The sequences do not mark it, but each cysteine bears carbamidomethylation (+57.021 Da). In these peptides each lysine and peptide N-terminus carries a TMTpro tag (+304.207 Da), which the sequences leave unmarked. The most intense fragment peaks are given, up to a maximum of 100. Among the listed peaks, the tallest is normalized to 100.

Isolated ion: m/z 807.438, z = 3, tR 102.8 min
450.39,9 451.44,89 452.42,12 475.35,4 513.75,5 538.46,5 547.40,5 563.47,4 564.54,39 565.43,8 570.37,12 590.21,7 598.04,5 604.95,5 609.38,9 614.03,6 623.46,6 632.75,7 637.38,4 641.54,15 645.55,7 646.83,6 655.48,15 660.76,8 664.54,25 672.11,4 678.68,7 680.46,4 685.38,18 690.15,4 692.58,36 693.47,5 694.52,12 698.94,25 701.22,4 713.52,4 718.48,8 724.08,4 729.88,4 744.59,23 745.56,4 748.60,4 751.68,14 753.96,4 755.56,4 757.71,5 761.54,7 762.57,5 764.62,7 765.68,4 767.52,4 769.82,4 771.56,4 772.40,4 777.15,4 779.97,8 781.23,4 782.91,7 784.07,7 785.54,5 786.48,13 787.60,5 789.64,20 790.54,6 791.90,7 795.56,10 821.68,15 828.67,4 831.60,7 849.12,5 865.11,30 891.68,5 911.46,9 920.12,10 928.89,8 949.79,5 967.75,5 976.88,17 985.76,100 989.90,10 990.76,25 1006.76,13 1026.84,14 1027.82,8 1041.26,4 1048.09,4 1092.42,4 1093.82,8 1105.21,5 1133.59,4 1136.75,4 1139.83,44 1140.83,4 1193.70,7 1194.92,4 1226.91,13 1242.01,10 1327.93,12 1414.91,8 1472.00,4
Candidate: FLVSCDISTSGQEQIK [almost certain, 99%]
PTMs: only the fixed ones
Chemical formula: C93[13C]14H176N22[15N]4O34S
Theoretical neutral mass: 2419.2914 Da
Share of listed intensity explained: 43%
Residues the ladder does not order: F1-L2, V3-S4, D6-I7
Fragment assignments:
- 451.44: y1
- 564.54: y2
- 598.04: y8^2
- 614.03: b8^2
- 641.54: y9^2
- 655.48: b9-18^2
- 664.54: b3 or b9^2
- 692.58: y3
- 693.47: y3 iso1
- 698.94: b10-18^2
- 751.68: b4
- 755.56: y11^2
- 821.68: y4
- 865.11: b13^2
- 928.89: y14^2
- 949.79: y5
- 976.88: b15-18^2 or y15-17^2
- 1006.76: y6
- 1093.82: y7
- 1139.83: b7
- 1140.83: b7 iso1
- 1226.91: b8
- 1327.93: b9
- 1414.91: b10
- 1472.00: b11

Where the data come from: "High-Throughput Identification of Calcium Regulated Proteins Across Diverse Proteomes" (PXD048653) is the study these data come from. The specimen is from Homo sapiens. The sample: strain: HEK293T; material: cell lysate, soluble fraction after heating; treatment: thermal gradient 42-62 °C (PISA). Proteolysis was carried out with trypsin. Spectra from Orbitrap Eclipse, fragmentation method CID. Expect fragment mass errors of up to 0.5 m/z.